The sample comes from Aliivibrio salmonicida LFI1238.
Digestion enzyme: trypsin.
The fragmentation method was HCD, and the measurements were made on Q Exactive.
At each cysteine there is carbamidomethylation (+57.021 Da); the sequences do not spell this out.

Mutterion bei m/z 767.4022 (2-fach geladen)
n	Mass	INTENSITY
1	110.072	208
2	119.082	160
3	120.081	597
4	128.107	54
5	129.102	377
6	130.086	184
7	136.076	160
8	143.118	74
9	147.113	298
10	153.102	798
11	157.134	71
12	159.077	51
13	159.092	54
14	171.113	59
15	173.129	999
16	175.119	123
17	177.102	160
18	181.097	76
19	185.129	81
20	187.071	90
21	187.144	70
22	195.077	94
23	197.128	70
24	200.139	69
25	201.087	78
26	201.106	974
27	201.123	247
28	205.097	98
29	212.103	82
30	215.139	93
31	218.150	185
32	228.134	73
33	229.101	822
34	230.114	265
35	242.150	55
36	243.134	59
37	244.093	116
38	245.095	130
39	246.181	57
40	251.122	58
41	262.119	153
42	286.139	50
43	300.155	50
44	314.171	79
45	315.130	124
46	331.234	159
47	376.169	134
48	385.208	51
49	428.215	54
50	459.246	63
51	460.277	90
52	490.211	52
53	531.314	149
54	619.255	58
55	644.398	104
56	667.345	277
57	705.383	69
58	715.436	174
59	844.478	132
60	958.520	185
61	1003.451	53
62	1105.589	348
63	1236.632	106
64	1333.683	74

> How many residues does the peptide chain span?
Number of residues: 14.

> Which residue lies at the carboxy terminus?
Lysine (K).

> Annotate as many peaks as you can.
147.113 = y1 +K | 218.150 = y2 +A | 331.234 = y3 +L | 460.277 = y4 +E | 531.314 = y5 +A | 644.398 = y6 +L | 715.436 = y7 +A | 844.478 = y8 +E | 958.520 = y9 +N | 1105.589 = y10 +F | 1236.632 = y11 +M | 1333.683 = y12 +P | 667.345 = y12++ | 201.123 = b2 +TV | 129.102 = y1-H2O | 130.086 = y1-NH3 | 200.139 = y2-H2O | 173.129 = a2 | 314.171 = int EAL | 315.130 = int NEA | 376.169 = int PMF | 385.208 = int EALA | 428.215 = int NEAL | 490.211 = int PMFN | 619.255 = int PMFNE | 120.081 = imm(F)

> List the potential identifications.
- TVPMFNEALAELAK (confidence 99%)

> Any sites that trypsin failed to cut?
Zero missed sites.

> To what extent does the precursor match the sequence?
The error is -0.7 ppm relative to the theoretical m/z of 767.4027.

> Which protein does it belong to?
Small ribosomal subunit protein uS2 (rpsB, B6EK57), residues 46 to 59.

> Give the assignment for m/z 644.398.
For m/z 644.398, the assignment is y6: the last 6 residues (LAELAK), charge 1+.